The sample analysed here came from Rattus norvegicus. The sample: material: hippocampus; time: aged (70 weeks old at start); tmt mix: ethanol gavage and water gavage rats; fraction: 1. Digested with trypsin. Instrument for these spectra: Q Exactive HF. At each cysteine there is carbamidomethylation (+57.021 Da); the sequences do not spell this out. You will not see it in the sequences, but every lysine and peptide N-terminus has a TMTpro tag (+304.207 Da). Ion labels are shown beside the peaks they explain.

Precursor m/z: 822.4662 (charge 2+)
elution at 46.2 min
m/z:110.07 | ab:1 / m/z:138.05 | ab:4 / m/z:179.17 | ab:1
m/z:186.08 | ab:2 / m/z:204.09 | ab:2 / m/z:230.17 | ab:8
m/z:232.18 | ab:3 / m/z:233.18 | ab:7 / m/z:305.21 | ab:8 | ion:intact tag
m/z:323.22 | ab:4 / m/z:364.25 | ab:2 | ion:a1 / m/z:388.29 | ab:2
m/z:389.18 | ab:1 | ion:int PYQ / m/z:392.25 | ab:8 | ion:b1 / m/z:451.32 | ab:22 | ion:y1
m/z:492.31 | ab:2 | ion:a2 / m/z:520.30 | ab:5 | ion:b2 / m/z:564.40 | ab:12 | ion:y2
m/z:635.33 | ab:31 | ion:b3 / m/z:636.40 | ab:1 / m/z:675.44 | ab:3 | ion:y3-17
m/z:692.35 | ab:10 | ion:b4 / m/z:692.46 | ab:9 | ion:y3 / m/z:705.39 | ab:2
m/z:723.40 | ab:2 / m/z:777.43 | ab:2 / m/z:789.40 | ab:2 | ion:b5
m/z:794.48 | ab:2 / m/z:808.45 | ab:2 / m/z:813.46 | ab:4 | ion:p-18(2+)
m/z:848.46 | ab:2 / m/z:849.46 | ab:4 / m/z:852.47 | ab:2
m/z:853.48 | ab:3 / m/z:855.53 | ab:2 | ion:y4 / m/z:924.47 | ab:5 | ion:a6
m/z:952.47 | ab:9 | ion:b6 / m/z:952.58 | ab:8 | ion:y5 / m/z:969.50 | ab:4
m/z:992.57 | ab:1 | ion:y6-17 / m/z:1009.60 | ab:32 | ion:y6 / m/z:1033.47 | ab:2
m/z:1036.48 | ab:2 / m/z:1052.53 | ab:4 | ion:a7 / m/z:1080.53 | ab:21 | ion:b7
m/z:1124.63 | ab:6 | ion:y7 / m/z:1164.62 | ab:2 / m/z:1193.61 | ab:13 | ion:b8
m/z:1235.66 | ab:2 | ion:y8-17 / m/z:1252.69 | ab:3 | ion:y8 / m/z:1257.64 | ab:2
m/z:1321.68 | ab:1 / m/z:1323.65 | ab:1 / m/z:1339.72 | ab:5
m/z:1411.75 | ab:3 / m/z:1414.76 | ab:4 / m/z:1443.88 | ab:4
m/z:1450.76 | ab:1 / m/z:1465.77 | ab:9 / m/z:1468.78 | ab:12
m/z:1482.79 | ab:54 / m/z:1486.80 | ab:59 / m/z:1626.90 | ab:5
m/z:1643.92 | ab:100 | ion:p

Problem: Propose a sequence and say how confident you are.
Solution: SQDGPYQIK
Probability: 0.99

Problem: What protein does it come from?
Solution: Receptor-type tyrosine-protein phosphatase S (Ptprs, Q64605), residues 358 to 366; number of other genes with the same peptide: 1.

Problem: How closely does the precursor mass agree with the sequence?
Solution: From the calculated m/z, 822.4661, an error of +0.2 ppm follows.

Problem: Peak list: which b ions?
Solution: b1, b2, b3, b4, b5, b6, b7 and b8.